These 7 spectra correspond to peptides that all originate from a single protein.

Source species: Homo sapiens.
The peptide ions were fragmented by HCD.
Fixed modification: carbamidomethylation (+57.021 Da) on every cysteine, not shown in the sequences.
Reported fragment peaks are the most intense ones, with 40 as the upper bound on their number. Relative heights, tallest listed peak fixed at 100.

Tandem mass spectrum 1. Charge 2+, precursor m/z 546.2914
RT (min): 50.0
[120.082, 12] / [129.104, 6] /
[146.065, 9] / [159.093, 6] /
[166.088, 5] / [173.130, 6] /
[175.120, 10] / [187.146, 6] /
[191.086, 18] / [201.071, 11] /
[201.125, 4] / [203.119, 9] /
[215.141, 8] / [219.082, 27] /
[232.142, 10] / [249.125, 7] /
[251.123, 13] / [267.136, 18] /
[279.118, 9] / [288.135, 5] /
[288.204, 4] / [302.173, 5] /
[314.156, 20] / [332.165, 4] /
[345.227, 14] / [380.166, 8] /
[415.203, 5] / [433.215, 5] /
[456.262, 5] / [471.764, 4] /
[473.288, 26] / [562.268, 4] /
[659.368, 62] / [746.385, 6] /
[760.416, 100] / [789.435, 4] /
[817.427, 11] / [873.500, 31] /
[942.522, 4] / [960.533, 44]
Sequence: MSITWQLGR (0.99)
Assignments:
  159.093 immonium W
  173.130 internal SI-CO
  175.120 y1
  187.146 internal IT-CO
  191.086 a2
  201.071 b2-H2O
  201.125 internal SI
  215.141 internal IT
  219.082 b2
  232.142 y2
  288.135 internal TW
  302.173 internal SIT
  314.156 b3-H2O
  332.165 b3
  345.227 y3
  415.203 b4-H2O
  433.215 b4
  456.262 y4-NH3
  471.764 y8-H2O(2+)
  473.288 y4
  659.368 y5
  760.416 y6
  873.500 y7
  942.522 y8-H2O
  960.533 y8

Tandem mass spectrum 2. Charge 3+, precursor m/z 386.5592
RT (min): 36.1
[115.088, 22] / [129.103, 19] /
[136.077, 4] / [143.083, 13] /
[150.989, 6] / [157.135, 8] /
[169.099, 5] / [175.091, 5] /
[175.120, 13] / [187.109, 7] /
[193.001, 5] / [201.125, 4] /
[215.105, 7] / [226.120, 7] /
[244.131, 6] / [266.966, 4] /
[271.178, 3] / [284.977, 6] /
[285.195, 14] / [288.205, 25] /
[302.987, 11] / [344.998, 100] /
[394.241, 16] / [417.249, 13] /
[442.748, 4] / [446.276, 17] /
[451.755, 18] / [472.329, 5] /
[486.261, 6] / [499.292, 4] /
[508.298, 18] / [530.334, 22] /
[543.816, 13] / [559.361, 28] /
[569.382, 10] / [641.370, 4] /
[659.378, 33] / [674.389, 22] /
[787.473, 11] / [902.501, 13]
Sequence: AALDKEIEIR (0.99)
Assignments:
  115.088 a2
  143.083 b2
  175.120 y1
  244.131 internal DK
  271.178 y2-NH3
  288.205 y2
  394.241 y6(2+)
  417.249 y3
  442.748 y7-H2O(2+)
  451.755 y7(2+)
  486.261 internal LDKE
  499.292 b5
  508.298 y8(2+)
  530.334 y4
  543.816 y9(2+)
  641.370 y5-H2O
  659.378 y5
  787.473 y6
  902.501 y7

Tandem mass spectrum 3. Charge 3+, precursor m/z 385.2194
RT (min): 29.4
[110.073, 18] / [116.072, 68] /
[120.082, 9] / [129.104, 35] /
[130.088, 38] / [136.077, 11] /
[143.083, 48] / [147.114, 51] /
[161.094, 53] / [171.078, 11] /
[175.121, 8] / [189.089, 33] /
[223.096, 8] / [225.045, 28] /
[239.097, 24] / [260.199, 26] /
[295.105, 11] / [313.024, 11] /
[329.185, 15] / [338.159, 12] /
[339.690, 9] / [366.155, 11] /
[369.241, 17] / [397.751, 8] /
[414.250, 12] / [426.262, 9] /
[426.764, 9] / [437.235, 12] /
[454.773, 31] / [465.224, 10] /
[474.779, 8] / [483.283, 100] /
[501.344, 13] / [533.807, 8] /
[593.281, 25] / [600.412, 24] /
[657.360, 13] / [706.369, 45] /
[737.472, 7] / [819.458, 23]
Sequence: STGGGGHVQLLK (0.99)
Assignments:
  110.073 immonium H
  129.104 y1-H2O
  130.088 y1-NH3
  147.114 y1
  161.094 a2
  171.078 b2-H2O
  189.089 b2
  260.199 y2
  369.241 y6(2+)
  397.751 y7(2+)
  426.262 y8(2+)
  426.764 y8(2+)+i
  454.773 y9(2+)
  483.283 y10(2+)
  501.344 y4
  533.807 y11(2+)
  600.412 y5
  737.472 y6

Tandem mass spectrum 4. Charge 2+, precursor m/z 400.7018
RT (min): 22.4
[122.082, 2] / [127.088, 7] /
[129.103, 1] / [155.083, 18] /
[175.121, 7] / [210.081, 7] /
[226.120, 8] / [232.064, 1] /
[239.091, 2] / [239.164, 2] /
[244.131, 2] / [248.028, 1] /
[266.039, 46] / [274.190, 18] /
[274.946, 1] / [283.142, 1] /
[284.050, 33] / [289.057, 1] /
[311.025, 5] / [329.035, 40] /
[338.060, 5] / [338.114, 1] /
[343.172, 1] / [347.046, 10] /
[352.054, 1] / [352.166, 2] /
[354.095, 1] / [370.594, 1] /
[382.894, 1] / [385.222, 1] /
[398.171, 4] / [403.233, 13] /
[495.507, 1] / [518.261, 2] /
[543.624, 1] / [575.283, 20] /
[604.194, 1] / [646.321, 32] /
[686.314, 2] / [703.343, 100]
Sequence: PGAGDEVR (0.99)
Assignments:
  127.088 a2
  155.083 b2
  175.121 y1
  226.120 b3
  274.190 y2
  283.142 b4
  343.172 y7-H2O(2+)
  385.222 y3-H2O
  398.171 b5
  403.233 y3
  518.261 y4
  575.283 y5
  646.321 y6
  686.314 y7-NH3
  703.343 y7

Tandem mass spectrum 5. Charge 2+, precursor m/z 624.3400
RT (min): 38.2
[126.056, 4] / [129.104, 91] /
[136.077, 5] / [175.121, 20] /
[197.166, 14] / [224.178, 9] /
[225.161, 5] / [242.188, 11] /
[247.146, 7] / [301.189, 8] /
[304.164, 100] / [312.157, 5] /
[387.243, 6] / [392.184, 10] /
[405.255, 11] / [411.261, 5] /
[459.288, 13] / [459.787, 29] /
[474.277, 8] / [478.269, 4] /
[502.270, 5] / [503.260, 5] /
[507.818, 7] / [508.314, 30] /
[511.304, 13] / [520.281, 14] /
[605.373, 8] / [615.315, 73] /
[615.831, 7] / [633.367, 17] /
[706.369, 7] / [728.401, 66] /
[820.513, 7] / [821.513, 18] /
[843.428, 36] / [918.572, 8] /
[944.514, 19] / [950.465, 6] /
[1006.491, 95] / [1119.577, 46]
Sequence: KLYDLPVDER (0.99)
Assignments:
  136.077 immonium Y
  175.121 y1
  224.178 b2-H2O
  225.161 b2-NH3
  242.188 b2
  304.164 y2
  312.157 internal PVD
  387.243 b3-H2O
  392.184 internal LYD
  405.255 b3
  502.270 b4-H2O
  503.260 b4-NH3
  520.281 b4
  605.373 a5
  615.315 y5
  615.831 precursor-NH3(2+)
  633.367 b5
  728.401 y6
  843.428 y7
  944.514 b8
  1006.491 y8
  1119.577 y9

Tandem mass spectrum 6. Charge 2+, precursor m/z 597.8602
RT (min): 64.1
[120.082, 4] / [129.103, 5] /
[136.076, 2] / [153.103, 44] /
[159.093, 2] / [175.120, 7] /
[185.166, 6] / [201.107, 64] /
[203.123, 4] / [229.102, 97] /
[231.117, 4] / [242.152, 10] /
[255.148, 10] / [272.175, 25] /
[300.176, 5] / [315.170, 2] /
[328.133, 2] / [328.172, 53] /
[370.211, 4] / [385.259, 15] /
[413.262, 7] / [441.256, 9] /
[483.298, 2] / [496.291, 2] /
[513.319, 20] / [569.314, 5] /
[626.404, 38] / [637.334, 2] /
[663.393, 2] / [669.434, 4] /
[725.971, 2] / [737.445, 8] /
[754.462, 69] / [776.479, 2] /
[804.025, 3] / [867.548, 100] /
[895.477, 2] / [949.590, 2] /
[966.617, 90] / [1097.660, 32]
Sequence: PMVIQLQLPR (0.99)
Assignments:
  175.120 y1
  201.107 a2
  203.123 internal MV-CO
  229.102 b2
  231.117 internal MV
  242.152 internal IQ
  255.148 y2-NH3
  272.175 y2
  300.176 a3
  328.172 b3
  370.211 internal QLQ
  385.259 y3
  413.262 a4
  441.256 b4
  483.298 internal IQLQ
  496.291 y4-NH3
  513.319 y4
  569.314 b5
  626.404 y5
  754.462 y6
  867.548 y7
  949.590 y8-NH3
  966.617 y8
  1097.660 y9

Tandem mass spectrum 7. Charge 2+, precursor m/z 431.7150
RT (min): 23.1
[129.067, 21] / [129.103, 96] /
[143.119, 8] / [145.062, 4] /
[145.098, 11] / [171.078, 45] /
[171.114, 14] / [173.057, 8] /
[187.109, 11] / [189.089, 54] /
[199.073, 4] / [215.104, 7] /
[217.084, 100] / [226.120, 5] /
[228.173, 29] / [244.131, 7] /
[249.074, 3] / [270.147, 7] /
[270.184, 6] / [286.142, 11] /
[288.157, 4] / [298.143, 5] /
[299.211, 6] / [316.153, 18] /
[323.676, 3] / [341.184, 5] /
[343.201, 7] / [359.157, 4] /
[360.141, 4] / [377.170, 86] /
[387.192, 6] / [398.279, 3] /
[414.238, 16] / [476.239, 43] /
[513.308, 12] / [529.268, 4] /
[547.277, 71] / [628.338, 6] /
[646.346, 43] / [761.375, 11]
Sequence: TDVAVKDD (0.99)
Assignments:
  143.119 internal VA-CO
  171.114 internal VA
  187.109 internal DV-CO
  189.089 a2
  199.073 b2-H2O
  215.104 internal DV
  217.084 b2
  228.173 internal VK
  244.131 internal KD
  249.074 y2
  270.184 internal VAV
  286.142 internal DVA
  288.157 a3
  298.143 b3-H2O
  299.211 internal AVK
  316.153 b3
  323.676 y6(2+)
  343.201 internal VKD
  359.157 y3-H2O
  360.141 y3-NH3
  377.170 y3
  387.192 b4
  398.279 internal VAVK
  414.238 internal AVKD
  476.239 y4
  529.268 y5-H2O
  547.277 y5
  628.338 y6-H2O
  646.346 y6
  761.375 y7

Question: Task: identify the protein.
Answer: Polyunsaturated fatty acid lipoxygenase ALOX15 (ALOX15, P16050).

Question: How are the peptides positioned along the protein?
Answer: PGAGDEVR (86-93), KLYDLPVDER (156-165), PMVIQLQLPR (313-322), STGGGGHVQLLK (419-430), TDVAVKDD (485-492), MSITWQLGR (590-598), AALDKEIEIR (631-640).

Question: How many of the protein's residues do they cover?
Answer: Out of 662 residues, 67; that is 10%.